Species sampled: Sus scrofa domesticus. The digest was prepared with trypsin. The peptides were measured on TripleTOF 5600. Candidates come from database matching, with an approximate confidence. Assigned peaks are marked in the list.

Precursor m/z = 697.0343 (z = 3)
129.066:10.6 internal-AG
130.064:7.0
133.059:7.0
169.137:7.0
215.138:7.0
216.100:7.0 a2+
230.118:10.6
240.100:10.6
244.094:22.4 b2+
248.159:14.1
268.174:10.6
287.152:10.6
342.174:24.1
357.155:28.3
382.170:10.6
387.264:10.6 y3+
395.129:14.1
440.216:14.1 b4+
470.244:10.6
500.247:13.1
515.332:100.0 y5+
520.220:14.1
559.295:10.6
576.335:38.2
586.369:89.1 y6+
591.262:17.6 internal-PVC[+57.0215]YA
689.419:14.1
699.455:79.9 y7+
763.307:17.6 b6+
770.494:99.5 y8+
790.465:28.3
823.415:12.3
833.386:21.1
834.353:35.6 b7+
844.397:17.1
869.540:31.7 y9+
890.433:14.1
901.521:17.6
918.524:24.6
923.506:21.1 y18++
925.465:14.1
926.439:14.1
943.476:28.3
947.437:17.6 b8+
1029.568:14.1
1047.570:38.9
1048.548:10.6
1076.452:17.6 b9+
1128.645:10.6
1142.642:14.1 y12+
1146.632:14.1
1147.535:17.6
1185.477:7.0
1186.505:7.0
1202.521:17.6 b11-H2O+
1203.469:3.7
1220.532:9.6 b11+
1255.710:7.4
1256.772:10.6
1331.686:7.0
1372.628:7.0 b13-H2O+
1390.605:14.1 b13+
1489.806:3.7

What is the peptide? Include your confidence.
DQPVC[+57.0215]YALEGSVAIAGAVIR - 90%

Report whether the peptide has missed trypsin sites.
No, none.

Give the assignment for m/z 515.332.
The annotation at m/z 515.332 is y5+, which stands for the last 5 residues (GAVIR), charge 1+.

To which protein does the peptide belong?
glycerol kinase (GK2, A0A8W4FE71), residues 250 to 269.

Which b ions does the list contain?
b2, b4, b6, b7, b8, b9, b11 and b13.